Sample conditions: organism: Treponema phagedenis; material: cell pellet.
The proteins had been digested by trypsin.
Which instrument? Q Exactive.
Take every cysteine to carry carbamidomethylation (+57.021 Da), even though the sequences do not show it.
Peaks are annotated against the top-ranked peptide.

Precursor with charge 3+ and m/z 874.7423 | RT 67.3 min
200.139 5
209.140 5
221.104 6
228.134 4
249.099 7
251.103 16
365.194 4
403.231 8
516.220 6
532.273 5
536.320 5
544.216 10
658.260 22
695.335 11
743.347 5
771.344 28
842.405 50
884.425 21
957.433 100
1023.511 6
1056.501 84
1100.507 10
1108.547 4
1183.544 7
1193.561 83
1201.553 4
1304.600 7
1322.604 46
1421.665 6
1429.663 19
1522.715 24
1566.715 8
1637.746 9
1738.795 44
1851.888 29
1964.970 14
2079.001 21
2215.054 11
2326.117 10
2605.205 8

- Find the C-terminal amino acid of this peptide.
  R, that is, arginine.

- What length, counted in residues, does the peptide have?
  Its length is 21 residues.

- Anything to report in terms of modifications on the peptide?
  Modifications to report: none.

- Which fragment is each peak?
  200.139 NI-CO internal, 228.134 NI internal, 251.103 a2, 365.194 HNI internal, 403.231 y3, 516.220 a4, 532.273 y4, 544.216 b4, 658.260 b5, 695.335 y5, 743.347 a6, 771.344 b6, 842.405 y6, 884.425 b7, 957.433 y7, 1056.501 y8, 1100.507 b9, 1183.544 b10-H2O, 1193.561 y9, 1201.553 b10, 1304.600 y10-H2O, 1322.604 y10, 1421.665 y11, 1429.663 b12, 1522.715 y12, 1566.715 b13, 1637.746 y13, 1738.795 y14, 1851.888 y15, 1964.970 y16, 2079.001 y17, 2326.117 y19-H2O

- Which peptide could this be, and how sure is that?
  1. DYQHNIITDTVEHVDFYEVER, 99%

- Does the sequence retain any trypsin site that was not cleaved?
  No missed cleavages.